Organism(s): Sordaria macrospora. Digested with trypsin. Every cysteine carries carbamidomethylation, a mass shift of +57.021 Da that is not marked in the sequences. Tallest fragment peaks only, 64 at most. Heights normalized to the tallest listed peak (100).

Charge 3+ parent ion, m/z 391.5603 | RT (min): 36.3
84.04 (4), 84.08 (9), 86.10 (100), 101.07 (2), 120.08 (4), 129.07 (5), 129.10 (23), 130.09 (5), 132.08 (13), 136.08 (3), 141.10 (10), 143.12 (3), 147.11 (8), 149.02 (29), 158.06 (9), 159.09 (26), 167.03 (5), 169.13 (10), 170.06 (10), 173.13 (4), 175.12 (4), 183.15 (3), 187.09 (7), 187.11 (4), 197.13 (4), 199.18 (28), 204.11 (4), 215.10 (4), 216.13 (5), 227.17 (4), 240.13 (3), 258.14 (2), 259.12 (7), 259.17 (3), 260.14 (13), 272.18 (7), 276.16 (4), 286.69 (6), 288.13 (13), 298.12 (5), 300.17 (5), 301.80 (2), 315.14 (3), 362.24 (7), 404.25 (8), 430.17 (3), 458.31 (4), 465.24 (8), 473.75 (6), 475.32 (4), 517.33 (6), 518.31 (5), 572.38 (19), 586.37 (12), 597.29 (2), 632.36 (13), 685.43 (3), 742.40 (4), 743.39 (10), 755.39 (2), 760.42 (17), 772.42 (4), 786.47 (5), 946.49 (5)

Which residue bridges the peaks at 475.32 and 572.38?
Gap 97.06: proline (P), residue mass 97.05.

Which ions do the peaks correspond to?
mz,ion
84.08,imm. K-NH3
86.10,imm. L/I
129.10,y1-H2O
130.09,y1-NH3
147.11,y1
159.09,imm. W
260.14,a2
286.69,y5++
288.13,b2
362.24,y3
475.32,y4
572.38,y5
786.47,y7

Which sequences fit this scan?
TWVDVPLSKK
Probability: 95%
Alternative assignments: none in contention
Likely interfering peptide: IIWQDIKEK (3+, m/z 391.56): b2 227.17, y2 276.16, y3 404.25, y5 632.36, y6 760.42, y7 946.49